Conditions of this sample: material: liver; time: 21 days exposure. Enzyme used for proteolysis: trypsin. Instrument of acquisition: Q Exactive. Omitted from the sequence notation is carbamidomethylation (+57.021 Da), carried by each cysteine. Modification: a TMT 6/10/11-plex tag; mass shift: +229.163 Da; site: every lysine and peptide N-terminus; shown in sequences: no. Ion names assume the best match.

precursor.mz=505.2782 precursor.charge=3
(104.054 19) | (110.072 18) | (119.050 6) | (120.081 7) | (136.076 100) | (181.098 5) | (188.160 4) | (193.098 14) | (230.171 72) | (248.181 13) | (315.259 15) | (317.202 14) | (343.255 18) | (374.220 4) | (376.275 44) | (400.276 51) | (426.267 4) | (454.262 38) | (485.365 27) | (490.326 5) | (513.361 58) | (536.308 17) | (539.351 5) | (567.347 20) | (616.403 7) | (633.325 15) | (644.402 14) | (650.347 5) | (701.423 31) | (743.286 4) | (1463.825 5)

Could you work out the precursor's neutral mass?
Subtract 1.00728 from the m/z and multiply the result by 3: 1512.813 Da.

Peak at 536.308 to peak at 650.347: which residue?
Here the gap is 114.039, a match for asparagine (N) with its residue mass of 114.043.

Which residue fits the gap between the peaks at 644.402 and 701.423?
With a residue mass of 57.021, glycine (G) matches the gap of 57.021.

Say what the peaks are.
376.275 [y1 +K], 536.308 [y2 +C], 650.347 [y3 +N], 343.255 [b1 +I], 400.276 [b2 +G], 513.361 [b3 +L], 644.402 [b4 +M], 701.423 [b5 +G], 633.325 [y3-NH3], 315.259 [a1], 485.365 [a3], 616.403 [a4], 104.054 [M immonium], 136.076 [Y immonium], 230.171 [intact tag]

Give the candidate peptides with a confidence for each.
IGLMGYNCK
Match confidence: very high

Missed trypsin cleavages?
The peptide contains none.

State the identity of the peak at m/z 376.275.
Ion: y1. m/z: 376.275. Corresponds to the last residue (K), charge 1+.

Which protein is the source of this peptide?
Alanine--glyoxylate aminotransferase (agxtb, Q6PHK4), residues 392 to 400.

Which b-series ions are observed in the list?
b1, b2, b3, b4 and b5.